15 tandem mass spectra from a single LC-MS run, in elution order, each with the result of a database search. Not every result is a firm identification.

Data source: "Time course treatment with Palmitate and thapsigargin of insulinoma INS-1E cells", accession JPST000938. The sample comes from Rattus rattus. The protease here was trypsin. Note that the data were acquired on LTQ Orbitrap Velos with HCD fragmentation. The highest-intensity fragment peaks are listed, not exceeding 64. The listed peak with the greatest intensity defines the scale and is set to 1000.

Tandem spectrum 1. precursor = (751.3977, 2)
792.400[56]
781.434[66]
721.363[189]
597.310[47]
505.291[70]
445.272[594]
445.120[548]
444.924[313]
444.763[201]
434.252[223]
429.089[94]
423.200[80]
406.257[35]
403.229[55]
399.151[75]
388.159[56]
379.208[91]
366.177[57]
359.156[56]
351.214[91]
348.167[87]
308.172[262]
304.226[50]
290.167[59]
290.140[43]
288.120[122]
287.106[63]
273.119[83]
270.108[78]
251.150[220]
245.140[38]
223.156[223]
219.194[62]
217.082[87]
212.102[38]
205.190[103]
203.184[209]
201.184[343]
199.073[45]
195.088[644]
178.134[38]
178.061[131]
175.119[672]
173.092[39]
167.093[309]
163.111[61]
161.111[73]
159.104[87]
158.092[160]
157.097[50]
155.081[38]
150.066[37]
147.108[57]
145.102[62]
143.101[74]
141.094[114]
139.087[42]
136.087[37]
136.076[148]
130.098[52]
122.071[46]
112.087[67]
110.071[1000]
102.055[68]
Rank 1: [iTRAQ8plex]-EATDAIGHLDR
Est. probability: 99%
Not ruled out: none
Molecular formula: C56[13C]7H104N19[15N]O22; Share of listed intensity explained: 38%; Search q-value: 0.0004; Neutral mass: 1500.781 Da
Peak assignments: 175.12 (y1), 290.14 (y2), 403.23 (y3), 597.31 (y5), 781.43 (y7), 434.25 (b1), 505.29 (b2), 721.36 (b4), 792.40 (b5), 158.09 (y1-NH3), 273.12 (y2-NH3), 406.26 (a1), 270.11 (int. ATD-H2O), 288.12 (int. ATD), 308.17 (int. IGH), 359.16 (int. ATDA), 366.18 (int. HLD), 379.21 (int. AIGH), 423.20 (int. GHLD), 102.06 (immonium E), 110.07 (immonium H), 112.09 (immonium R-NH3)

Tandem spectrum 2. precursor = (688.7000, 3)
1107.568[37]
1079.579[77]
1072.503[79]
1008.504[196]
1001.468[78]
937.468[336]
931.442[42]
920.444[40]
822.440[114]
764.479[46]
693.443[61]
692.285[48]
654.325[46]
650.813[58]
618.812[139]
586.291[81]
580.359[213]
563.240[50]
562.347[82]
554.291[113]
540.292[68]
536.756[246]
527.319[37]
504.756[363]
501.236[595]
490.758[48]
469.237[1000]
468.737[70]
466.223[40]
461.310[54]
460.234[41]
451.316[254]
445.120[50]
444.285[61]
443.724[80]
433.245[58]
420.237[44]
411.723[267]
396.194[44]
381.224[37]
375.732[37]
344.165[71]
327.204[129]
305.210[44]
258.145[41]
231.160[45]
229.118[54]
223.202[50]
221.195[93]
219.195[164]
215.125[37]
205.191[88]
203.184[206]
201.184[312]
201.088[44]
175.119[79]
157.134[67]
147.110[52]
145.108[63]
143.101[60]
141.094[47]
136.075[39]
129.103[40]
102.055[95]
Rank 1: [iTRAQ8plex]-RM[Oxidation]YDDAVEAIEK[iTRAQ8plex]
Est. probability: 99%
Not ruled out: none
Molecular formula: C75[13C]14H146N22[15N]2O29S; Share of listed intensity explained: 39%; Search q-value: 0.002; Neutral mass: 2063.078 Da
Peak assignments: 451.32 (y1), 580.36 (y2), 693.44 (y3), 764.48 (y4), 461.31 (b1), 231.16 (b1 2+), 443.72 (b4 2+), 1001.47 (b5), 501.24 (b5 2+), 1072.50 (b6), 536.76 (b6 2+), 586.29 (b7 2+), 650.81 (b8 2+), 562.35 (y2-H2O), 822.44 (b4-CH4SO), 937.47 (b5-CH4SO), 1008.50 (b6-CH4SO), 1107.57 (b7-CH4SO), 102.06 (immonium E), 136.08 (immonium Y), 305.21 (tag ion)

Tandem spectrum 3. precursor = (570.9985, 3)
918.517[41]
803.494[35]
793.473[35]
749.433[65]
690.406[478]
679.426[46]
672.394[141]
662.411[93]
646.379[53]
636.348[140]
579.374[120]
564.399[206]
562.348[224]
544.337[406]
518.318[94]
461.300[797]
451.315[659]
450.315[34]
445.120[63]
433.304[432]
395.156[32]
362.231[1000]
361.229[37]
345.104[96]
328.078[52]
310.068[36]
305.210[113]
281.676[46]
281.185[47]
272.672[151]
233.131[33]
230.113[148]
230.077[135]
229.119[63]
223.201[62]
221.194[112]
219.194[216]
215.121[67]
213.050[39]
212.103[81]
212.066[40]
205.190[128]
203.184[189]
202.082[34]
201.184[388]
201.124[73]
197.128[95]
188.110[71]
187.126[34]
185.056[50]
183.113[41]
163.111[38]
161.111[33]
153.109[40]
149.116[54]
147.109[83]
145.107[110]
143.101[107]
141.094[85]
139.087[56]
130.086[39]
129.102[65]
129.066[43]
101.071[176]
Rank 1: [iTRAQ8plex]-GVTQIDNDLK[iTRAQ8plex]
Est. probability: 99%
Not ruled out: none
Molecular formula: C60[13C]14H127N19[15N]2O24; Share of listed intensity explained: 63%; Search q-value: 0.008; Neutral mass: 1709.974 Da
Peak assignments: 451.32 (y1), 564.40 (y2), 679.43 (y3), 793.47 (y4), 362.23 (b1), 461.30 (b2), 562.35 (b3), 690.41 (b4), 803.49 (b5), 918.52 (b6), 544.34 (b3-H2O), 672.39 (b4-H2O), 433.30 (a2), 662.41 (a4), 183.11 (int. VT-H2O), 201.12 (int. VT), 202.08 (int. DN-CO), 212.10 (int. TQ-H2O), 229.12 (int. ID), 230.08 (int. DN), 230.11 (int. TQ), 345.10 (int. DND), 101.07 (immonium Q), 305.21 (tag ion)

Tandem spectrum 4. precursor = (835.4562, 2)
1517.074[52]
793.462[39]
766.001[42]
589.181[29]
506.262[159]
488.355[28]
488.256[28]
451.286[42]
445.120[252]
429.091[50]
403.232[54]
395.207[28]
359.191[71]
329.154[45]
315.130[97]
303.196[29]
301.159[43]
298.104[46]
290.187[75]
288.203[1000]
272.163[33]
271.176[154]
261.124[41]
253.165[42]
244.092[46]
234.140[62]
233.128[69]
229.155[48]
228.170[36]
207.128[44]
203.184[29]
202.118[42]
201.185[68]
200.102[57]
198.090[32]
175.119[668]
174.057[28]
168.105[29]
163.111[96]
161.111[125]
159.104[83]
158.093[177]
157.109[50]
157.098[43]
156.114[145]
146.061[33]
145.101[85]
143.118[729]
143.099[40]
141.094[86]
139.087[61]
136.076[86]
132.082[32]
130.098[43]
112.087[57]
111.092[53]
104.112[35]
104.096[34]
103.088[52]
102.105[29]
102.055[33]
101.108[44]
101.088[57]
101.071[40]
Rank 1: unknown
Neutral mass: 1668.898 Da

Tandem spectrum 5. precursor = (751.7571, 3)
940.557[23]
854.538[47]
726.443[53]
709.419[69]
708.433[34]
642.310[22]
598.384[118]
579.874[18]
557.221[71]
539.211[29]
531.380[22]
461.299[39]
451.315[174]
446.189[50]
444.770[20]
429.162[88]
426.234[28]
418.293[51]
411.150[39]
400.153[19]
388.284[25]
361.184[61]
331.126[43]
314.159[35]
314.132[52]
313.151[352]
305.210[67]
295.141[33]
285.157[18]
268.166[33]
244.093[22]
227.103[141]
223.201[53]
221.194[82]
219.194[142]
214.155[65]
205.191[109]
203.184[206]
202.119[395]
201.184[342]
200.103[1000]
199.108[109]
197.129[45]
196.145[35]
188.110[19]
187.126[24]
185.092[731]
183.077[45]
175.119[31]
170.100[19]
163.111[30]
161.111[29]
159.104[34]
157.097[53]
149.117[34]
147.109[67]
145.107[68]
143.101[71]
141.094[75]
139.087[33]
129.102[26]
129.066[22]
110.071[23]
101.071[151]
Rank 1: [Acetyl]-AAQIPESDQIK[iTRAQ8plex]QFK[iTRAQ8plex]
Est. probability: 99%
Not ruled out: none
Molecular formula: C87[13C]14H165N25[15N]2O30; Share of listed intensity explained: 36%; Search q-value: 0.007; Neutral mass: 2252.249 Da
Peak assignments: 451.32 (y1), 598.38 (y2), 726.44 (y3), 579.87 (y4 2+), 185.09 (b2), 313.15 (b3), 426.23 (b4), 708.43 (y3-H2O), 709.42 (y3-NH3), 295.14 (b3-H2O), 157.10 (a2), 285.16 (a3), 314.13 (int. PES), 331.13 (int. SDQ), 429.16 (int. PESD), 557.22 (int. PESDQ), 101.07 (immonium Q), 305.21 (tag ion), 314.16 (b3 isotope)

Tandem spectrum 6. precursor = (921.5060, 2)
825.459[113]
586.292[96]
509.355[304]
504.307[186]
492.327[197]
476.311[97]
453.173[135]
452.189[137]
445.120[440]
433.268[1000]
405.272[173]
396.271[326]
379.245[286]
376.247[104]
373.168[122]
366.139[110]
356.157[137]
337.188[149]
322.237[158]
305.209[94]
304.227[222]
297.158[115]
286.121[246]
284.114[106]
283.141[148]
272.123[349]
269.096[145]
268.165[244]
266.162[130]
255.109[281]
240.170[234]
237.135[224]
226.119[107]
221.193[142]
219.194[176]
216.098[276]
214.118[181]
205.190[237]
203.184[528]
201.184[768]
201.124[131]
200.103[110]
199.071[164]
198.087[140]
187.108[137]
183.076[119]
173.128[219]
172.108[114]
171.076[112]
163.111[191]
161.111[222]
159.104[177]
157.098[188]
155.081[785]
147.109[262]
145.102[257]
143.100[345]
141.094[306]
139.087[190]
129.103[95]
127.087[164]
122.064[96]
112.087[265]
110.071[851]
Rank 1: unknown
Neutral mass: 1840.997 Da

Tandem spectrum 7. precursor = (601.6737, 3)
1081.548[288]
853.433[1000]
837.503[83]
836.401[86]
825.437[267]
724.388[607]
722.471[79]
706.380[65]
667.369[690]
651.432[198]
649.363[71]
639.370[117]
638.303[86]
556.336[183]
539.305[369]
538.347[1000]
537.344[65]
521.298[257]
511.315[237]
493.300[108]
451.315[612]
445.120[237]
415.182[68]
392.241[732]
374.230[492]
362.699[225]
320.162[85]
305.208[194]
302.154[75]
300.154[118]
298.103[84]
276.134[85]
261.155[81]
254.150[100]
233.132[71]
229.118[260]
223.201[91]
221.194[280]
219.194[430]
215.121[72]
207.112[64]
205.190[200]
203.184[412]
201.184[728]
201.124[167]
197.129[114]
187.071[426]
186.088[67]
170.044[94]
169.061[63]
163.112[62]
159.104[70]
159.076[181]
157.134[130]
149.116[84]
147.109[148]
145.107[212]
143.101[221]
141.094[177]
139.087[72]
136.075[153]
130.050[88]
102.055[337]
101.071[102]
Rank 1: [iTRAQ8plex]-SFQGEIDALSK[iTRAQ8plex]
Est. probability: 99%
Not ruled out: none
Molecular formula: C66[13C]14H131N19[15N]2O25; Share of listed intensity explained: 60%; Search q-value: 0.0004; Neutral mass: 1801.999 Da
Peak assignments: 451.32 (y1), 538.35 (y2), 651.43 (y3), 722.47 (y4), 837.50 (y5), 706.38 (y10 2+), 392.24 (b1), 539.31 (b2), 667.37 (b3), 724.39 (b4), 853.43 (b5), 1081.55 (b7), 521.30 (b2-H2O), 649.36 (b3-H2O), 836.40 (b5-NH3), 511.32 (a2), 639.37 (a3), 825.44 (a5), 159.08 (int. GE-CO), 169.06 (int. GE-H2O), 186.09 (int. QG), 187.07 (int. GE), 201.12 (int. LS), 229.12 (int. ID), 276.13 (int. FQ), 300.15 (int. GEI), 415.18 (int. GEID), 101.07 (immonium Q), 102.06 (immonium E), 305.21 (tag ion)

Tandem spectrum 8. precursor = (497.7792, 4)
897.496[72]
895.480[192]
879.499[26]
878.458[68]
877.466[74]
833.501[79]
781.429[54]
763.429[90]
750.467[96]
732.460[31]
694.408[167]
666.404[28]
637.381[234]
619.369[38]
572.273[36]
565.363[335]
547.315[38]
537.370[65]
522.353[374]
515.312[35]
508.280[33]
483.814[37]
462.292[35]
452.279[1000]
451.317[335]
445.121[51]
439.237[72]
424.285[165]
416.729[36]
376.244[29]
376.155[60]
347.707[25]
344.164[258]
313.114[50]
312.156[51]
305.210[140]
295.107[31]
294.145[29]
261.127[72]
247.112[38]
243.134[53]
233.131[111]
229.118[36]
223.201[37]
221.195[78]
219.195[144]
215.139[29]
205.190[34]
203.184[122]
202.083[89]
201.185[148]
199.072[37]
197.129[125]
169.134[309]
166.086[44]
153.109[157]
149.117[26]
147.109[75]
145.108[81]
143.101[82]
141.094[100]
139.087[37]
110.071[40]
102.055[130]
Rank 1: [iTRAQ8plex]-FLESNPVM[Oxidation]IDAK[iTRAQ8plex]
Est. probability: 99%
Not ruled out: none
Molecular formula: C75[13C]14H146N20[15N]2O26S; Share of listed intensity explained: 75%; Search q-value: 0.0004; Neutral mass: 1987.088 Da
Peak assignments: 451.32 (y1), 522.35 (y2), 637.38 (y3), 750.47 (y4), 897.50 (y5), 547.32 (y7 2+), 452.28 (b1), 565.36 (b2), 694.41 (b3), 781.43 (b4), 895.48 (b5), 619.37 (y3-H2O), 732.46 (y4-H2O), 833.50 (y5-CH4SO), 879.50 (y5-H2O), 515.31 (y7-CH4SO 2+), 763.43 (b4-H2O), 877.47 (b5-H2O), 878.46 (b5-NH3), 424.29 (a1), 537.37 (a2), 666.40 (a3), 169.13 (int. PV-CO), 197.13 (int. PV), 202.08 (int. SN), 215.14 (int. LE-CO), 229.12 (int. ID), 233.13 (int. M[Oxidation]I-CO), 243.13 (int. LE), 247.11 (int. VM[Oxidation]), 261.13 (int. M[Oxidation]I), 344.16 (int. PVM[Oxidation]), 376.16 (int. M[Oxidation]ID), 572.27 (int. PVM[Oxidation]ID), 102.06 (immonium E), 305.21 (tag ion)

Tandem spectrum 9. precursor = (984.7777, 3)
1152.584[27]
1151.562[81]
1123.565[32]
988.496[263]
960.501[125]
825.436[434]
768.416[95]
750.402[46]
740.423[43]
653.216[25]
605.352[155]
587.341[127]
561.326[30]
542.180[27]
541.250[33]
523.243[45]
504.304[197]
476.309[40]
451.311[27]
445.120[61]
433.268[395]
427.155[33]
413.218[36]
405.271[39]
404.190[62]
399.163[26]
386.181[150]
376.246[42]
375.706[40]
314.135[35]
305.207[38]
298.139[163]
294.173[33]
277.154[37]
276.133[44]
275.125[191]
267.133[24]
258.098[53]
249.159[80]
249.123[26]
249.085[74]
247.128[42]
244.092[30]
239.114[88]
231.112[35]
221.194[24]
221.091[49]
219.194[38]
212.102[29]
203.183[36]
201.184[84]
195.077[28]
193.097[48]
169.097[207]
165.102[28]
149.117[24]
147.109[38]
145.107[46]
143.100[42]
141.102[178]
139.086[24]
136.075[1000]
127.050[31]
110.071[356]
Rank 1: no peptide assigned
Neutral mass: 2951.311 Da

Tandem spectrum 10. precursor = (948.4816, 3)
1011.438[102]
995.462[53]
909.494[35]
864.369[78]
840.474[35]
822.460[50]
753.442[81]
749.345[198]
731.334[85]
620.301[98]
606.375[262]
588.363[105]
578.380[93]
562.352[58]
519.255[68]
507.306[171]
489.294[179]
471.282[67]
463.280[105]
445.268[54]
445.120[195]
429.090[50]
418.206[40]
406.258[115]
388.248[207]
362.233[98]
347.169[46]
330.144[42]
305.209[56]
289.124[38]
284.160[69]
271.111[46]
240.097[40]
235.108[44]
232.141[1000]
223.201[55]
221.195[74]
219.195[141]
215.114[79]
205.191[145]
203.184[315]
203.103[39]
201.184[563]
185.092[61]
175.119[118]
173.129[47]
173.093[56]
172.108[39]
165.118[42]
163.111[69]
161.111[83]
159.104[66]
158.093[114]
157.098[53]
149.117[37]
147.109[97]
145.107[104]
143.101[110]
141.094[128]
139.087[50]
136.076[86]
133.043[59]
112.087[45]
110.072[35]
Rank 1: [iTRAQ8plex]-TTVFSC[Carbamidomethyl]TLGEK[iTRAQ8plex]FDETTADGR
Est. probability: 99%
Not ruled out: none
Molecular formula: C108[13C]14H195N31[15N]2O42S; Share of listed intensity explained: 51%; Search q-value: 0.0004; Neutral mass: 2842.423 Da
Peak assignments: 175.12 (y1), 232.14 (y2), 347.17 (y3), 418.21 (y4), 519.26 (y5), 620.30 (y6), 749.35 (y7), 864.37 (y8), 1011.44 (y9), 406.26 (b1), 507.31 (b2), 606.38 (b3), 753.44 (b4), 840.47 (b5), 158.09 (y1-NH3), 215.11 (y2-NH3), 330.14 (y3-NH3), 731.33 (y7-H2O), 489.29 (b2-H2O), 588.36 (b3-H2O), 822.46 (b5-H2O), 578.38 (a3), 173.09 (int. TA), 185.09 (int. TT-H2O), 203.10 (int. TT), 235.11 (int. FS), 562.35 (int. EK[iTRAQ8plex]), 112.09 (immonium R-NH3), 133.04 (immonium C(cam)), 305.21 (tag ion)

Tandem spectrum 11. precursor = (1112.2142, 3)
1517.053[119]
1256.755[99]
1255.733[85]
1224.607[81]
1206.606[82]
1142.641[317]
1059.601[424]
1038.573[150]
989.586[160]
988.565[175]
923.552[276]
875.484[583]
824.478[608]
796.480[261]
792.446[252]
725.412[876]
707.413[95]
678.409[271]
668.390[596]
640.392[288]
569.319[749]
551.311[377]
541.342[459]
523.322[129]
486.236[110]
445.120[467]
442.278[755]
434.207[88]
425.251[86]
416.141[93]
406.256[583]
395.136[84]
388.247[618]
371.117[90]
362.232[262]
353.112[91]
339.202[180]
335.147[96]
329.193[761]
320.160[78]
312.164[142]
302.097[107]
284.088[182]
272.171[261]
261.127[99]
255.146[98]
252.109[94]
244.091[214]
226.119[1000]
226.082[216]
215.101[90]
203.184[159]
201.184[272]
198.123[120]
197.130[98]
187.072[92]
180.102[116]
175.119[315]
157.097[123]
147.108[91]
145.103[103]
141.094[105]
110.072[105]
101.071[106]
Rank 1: [iTRAQ8plex]-TYVGVVDGENEGDSPQLM[Oxidation]AIM[Oxidation]NHVLGPR
Est. probability: 99%
Not ruled out: none
Molecular formula: C135[13C]7H228N39[15N]O48S2; Share of listed intensity explained: 76%; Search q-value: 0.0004; Neutral mass: 3333.621 Da
Peak assignments: 175.12 (y1), 272.17 (y2), 329.19 (y3), 442.28 (y4), 541.34 (y5), 678.41 (y6), 792.45 (y7), 406.26 (b1), 569.32 (b2), 668.39 (b3), 725.41 (b4), 824.48 (b5), 923.55 (b6), 1038.57 (b7), 255.15 (y2-NH3), 312.16 (y3-NH3), 425.25 (y4-NH3), 875.48 (y8-CH4SO), 988.57 (y9-CH4SO), 1059.60 (y10-CH4SO), 551.31 (b2-H2O), 640.39 (a3), 796.48 (a5), 157.10 (int. VG), 187.07 (int. GE), 198.12 (int. PQ-CO), 215.10 (int. VD), 226.08 (int. EN-H2O), 226.12 (int. PQ), 244.09 (int. EN), 252.11 (int. NH), 261.13 (int. LM[Oxidation]), 284.09 (int. DGE-H2O), 302.10 (int. DGE), 320.16 (int. YVG), 339.20 (int. PQL), 416.14 (int. DGEN), 486.24 (int. PQLM[Oxidation]), 101.07 (immonium Q), 110.07 (immonium H)

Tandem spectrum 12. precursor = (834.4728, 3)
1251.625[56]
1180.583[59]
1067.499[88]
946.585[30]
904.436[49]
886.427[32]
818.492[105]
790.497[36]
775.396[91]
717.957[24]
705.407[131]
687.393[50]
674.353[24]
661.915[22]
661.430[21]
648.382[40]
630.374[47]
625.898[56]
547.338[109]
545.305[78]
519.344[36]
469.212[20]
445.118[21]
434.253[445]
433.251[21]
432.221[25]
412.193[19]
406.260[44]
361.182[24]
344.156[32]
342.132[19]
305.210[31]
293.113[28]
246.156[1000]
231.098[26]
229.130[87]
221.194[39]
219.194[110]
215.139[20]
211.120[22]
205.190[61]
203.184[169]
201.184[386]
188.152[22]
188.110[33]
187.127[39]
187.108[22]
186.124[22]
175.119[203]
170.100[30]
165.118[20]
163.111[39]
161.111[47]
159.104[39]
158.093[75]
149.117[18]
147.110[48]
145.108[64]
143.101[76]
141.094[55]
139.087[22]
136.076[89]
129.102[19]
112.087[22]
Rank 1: [iTRAQ8plex]-ELTGLK[iTRAQ8plex]ALYETELADAR
Est. probability: 99%
Not ruled out: none
Molecular formula: C97[13C]14H185N27[15N]2O35; Share of listed intensity explained: 67%; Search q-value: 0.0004; Neutral mass: 2500.397 Da
Peak assignments: 175.12 (y1), 246.16 (y2), 361.18 (y3), 432.22 (y4), 545.31 (y5), 674.35 (y6), 775.40 (y7), 904.44 (y8), 1067.50 (y9), 1180.58 (y10), 1251.63 (y11), 434.25 (b1), 547.34 (b2), 648.38 (b3), 705.41 (b4), 818.49 (b5), 625.90 (b6 2+), 717.96 (b8 2+), 158.09 (y1-NH3), 229.13 (y2-NH3), 344.16 (y3-NH3), 886.43 (y8-H2O), 630.37 (b3-H2O), 687.39 (b4-H2O), 790.50 (b9-H2O 2+), 406.26 (a1), 519.34 (a2), 215.14 (int. LT), 231.10 (int. ET), 293.11 (int. YE), 112.09 (immonium R-NH3), 136.08 (immonium Y), 305.21 (tag ion)

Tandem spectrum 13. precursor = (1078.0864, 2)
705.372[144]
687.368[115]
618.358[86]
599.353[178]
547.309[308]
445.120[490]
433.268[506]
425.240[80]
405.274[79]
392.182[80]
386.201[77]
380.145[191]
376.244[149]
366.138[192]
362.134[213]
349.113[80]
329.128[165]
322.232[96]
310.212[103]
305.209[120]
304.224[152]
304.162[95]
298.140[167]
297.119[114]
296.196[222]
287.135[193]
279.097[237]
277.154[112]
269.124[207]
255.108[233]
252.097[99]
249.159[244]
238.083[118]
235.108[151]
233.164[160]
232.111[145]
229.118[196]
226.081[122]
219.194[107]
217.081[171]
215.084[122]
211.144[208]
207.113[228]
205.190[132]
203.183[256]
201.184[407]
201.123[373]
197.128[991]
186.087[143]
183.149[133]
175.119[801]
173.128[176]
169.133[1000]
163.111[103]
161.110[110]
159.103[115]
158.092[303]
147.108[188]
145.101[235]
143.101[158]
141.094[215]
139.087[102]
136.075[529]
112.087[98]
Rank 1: [iTRAQ8plex]-QNASFLYDTVLPVVER
Est. probability: 90%
Not ruled out: none
Molecular formula: C91[13C]7H155N24[15N]O29; Share of listed intensity explained: 33%; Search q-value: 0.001; Neutral mass: 2154.158 Da
Peak assignments: 175.12 (y1), 304.16 (y2), 599.35 (y5), 433.27 (b1), 547.31 (b2), 618.36 (b3), 705.37 (b4), 158.09 (y1-NH3), 287.14 (y2-NH3), 386.20 (y3-NH3), 687.37 (b4-H2O), 405.27 (a1), 296.20 (int. PVV), 310.21 (int. VLP), 362.13 (int. YDT-H2O), 380.15 (int. YDT), 392.18 (int. LYD), 425.24 (int. PVVE), 112.09 (immonium R-NH3), 136.08 (immonium Y), 305.21 (tag ion)

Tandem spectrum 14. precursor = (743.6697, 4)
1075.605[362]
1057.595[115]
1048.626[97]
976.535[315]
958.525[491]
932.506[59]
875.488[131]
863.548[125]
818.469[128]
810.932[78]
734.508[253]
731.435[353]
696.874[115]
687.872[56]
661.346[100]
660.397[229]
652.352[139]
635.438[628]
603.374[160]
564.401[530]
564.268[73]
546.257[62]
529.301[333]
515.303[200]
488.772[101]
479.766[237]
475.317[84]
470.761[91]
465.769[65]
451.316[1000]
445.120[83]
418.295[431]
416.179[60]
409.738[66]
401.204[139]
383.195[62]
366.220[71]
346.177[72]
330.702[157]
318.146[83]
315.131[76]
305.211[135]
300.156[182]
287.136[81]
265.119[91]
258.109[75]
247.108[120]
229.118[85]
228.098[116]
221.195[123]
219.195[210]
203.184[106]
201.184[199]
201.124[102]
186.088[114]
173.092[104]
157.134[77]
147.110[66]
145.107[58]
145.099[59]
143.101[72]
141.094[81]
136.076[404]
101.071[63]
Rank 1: [iTRAQ8plex]-IGQGASGTVYTALDIATGQEVAIK[iTRAQ8plex]
Est. probability: 99%
Not ruled out: none
Molecular formula: C117[13C]14H219N33[15N]2O42; Share of listed intensity explained: 68%; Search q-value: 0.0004; Neutral mass: 2970.650 Da
Peak assignments: 451.32 (y1), 564.40 (y2), 635.44 (y3), 734.51 (y4), 863.55 (y5), 1048.63 (y7), 418.30 (b1), 475.32 (b2), 603.37 (b3), 660.40 (b4), 731.44 (b5), 818.47 (b6), 875.49 (b7), 976.54 (b8), 1075.61 (b9), 958.53 (b8-H2O), 1057.60 (b9-H2O), 145.10 (int. TA-CO), 173.09 (int. TA), 186.09 (int. GQ), 201.12 (int. TV), 229.12 (int. LD), 247.11 (int. YT-H2O), 258.11 (int. QE), 265.12 (int. YT), 287.14 (int. TGQ), 300.16 (int. ALD), 315.13 (int. GQE), 401.20 (int. TALD), 416.18 (int. TGQE), 101.07 (immonium Q), 136.08 (immonium Y), 305.21 (tag ion)

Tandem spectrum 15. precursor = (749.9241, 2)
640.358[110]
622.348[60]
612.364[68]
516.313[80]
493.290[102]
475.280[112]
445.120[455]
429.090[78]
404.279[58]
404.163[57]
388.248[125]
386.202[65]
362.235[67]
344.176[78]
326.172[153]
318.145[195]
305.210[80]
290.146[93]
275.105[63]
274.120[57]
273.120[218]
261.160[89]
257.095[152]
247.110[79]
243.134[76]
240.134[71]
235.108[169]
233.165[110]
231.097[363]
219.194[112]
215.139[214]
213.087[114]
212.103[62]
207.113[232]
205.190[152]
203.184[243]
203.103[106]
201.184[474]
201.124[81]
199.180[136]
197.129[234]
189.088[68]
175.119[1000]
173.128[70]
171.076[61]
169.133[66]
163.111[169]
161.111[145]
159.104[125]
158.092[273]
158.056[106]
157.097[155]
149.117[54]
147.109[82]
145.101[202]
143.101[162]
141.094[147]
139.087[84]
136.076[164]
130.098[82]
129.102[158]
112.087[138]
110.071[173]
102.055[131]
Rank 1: [iTRAQ8plex]-TSFLTELIDR
Est. probability: 99%
Not ruled out: none
Molecular formula: C60[13C]7H111N16[15N]O21; Share of listed intensity explained: 30%; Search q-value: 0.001; Neutral mass: 1497.834 Da
Peak assignments: 175.12 (y1), 290.15 (y2), 516.31 (y4), 493.29 (b2), 640.36 (b3), 158.09 (y1-NH3), 273.12 (y2-NH3), 386.20 (y3-NH3), 475.28 (b2-H2O), 622.35 (b3-H2O), 612.36 (a3), 326.17 (int. LTE-H2O), 344.18 (int. LTE), 102.06 (immonium E), 112.09 (immonium R-NH3), 305.21 (tag ion), 274.12 (y2-NH3 isotope)